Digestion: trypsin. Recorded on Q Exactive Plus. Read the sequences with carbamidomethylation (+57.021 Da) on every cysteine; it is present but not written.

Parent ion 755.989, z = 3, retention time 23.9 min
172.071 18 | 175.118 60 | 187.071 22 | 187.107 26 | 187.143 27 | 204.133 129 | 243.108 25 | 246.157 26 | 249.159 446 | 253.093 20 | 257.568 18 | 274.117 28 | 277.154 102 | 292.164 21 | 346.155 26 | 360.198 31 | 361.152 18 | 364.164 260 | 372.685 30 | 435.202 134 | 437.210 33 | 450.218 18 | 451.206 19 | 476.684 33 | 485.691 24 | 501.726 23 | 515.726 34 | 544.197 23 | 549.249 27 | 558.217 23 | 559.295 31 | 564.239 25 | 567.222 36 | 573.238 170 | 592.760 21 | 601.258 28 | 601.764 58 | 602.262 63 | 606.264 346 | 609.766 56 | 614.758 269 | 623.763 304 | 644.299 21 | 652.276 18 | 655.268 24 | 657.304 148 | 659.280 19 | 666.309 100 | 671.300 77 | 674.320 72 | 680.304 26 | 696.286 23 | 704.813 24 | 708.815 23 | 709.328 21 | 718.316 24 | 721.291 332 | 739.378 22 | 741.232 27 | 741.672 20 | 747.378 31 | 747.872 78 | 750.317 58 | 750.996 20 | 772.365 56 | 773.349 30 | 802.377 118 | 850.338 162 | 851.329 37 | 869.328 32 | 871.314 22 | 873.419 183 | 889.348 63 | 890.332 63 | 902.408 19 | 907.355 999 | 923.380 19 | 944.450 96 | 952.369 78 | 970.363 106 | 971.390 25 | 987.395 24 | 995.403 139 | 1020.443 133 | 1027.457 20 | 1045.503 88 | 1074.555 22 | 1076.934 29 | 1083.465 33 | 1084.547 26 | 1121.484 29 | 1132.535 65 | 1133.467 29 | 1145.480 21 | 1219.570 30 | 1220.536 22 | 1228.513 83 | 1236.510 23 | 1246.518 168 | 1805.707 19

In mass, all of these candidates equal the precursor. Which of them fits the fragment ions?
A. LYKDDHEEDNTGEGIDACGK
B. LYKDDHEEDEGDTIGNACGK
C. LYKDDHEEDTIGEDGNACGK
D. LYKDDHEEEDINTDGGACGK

Answer: C, LYKDDHEEDTIGEDGNACGK. Ion matches (b and y): 13 for A, 15 for B, 25 for C and 11 for D.

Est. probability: 99%
Labelled peaks:
- y9, 907.36
- a2, 249.16
- y6, 606.26
- y7, 721.29
- b10 2+, 623.76
- b10-H2O 2+, 614.76
- y3, 364.16
- b9 2+, 573.24
- b10, 1246.52
- y8, 850.34
- y18 2+, 995.40
- y4, 435.20
- y10, 1020.44
- y2, 204.13
- b2, 277.15
- b10-H2O, 1228.51
- b11-H2O 2+, 671.30
- y9-H2O, 889.35
- y9-NH3, 890.33
- prec-NH3 3+, 750.32
- b6, 772.37
- y12-H2O 2+, 609.77
- b8 2+, 515.73
- b13 2+, 773.35
- y19 2+, 1076.93
- y11, 1121.48
- y5, 549.25
- y2-NH3, 187.11
- y3-H2O, 346.16
- b11 2+, 680.30
- b9-H2O 2+, 564.24
- internal-GNA, 243.11
- y10-H2O 2+, 501.73
- y12, 1236.51
- b12 2+, 708.82
- internal-GE, 187.07
- b9, 1145.48
- internal-YK, 292.16
- internal-DH, 253.09
- b7 2+, 451.21
- y7 2+, 361.15
- internal-GN, 172.07